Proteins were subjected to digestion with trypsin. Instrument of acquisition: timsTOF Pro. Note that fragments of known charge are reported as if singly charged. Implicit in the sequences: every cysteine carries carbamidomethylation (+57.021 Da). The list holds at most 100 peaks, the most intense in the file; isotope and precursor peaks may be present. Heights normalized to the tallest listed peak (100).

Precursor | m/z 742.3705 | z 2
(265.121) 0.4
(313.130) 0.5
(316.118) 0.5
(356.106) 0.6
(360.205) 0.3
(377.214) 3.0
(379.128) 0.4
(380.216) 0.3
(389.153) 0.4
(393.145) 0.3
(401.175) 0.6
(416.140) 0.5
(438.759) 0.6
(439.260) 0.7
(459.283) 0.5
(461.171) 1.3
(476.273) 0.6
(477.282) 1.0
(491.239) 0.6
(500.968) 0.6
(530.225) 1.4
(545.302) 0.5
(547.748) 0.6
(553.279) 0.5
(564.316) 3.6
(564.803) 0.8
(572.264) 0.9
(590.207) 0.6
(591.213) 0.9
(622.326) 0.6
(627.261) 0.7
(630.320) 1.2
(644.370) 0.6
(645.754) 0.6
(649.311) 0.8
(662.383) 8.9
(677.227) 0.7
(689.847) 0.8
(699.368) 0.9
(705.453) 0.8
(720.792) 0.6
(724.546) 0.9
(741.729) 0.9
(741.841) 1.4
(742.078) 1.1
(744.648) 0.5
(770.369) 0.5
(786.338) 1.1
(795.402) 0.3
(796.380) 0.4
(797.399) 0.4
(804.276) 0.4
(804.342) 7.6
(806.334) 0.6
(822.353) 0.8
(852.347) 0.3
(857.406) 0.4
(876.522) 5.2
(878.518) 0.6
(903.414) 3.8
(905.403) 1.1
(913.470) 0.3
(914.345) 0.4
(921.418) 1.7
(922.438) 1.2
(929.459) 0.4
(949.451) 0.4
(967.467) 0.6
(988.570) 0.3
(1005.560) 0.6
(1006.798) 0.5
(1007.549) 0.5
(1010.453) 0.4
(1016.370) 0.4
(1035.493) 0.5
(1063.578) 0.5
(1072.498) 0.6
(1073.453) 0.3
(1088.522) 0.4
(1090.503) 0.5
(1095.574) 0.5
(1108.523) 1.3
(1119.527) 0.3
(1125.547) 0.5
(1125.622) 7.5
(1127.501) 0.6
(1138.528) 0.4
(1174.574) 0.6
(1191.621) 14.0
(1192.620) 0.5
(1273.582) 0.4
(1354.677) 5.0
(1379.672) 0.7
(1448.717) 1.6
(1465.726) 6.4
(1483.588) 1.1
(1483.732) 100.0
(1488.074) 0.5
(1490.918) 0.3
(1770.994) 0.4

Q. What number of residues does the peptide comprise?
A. Length: 12 residues.

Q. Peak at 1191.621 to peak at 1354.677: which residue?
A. The match is tyrosine (Y): gap 163.056, residue mass 163.063.

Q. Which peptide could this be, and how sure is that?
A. EYEGEK(+86.04)VSVTTR
Conf.: 90%

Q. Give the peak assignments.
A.
| m/z | ion |
|---|---|
| 1483.732 | precursor |
| 1191.621 | y10 |
| 662.383 | y6 |
| 804.342 | b6-18 |
| 876.522 | y7 |
| 1354.677 | y11 |
| 903.414 | b7-18 |
| 377.214 | y3 |
| 921.418 | b7 |
| 461.171 | b4-18 |
| 822.353 | b6 |
| 439.260 | y7^2 iso1 |
| 644.370 | y6-18 |
| 1005.560 | y8 |
| 438.759 | y7^2 |
| 590.207 | b5-18 |
| 545.302 | y5-18 |
| 1192.620 | y10 iso1 |
| 265.121 | a2 |

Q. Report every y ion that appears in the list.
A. y3, y6, y7, y8, y10 and y11.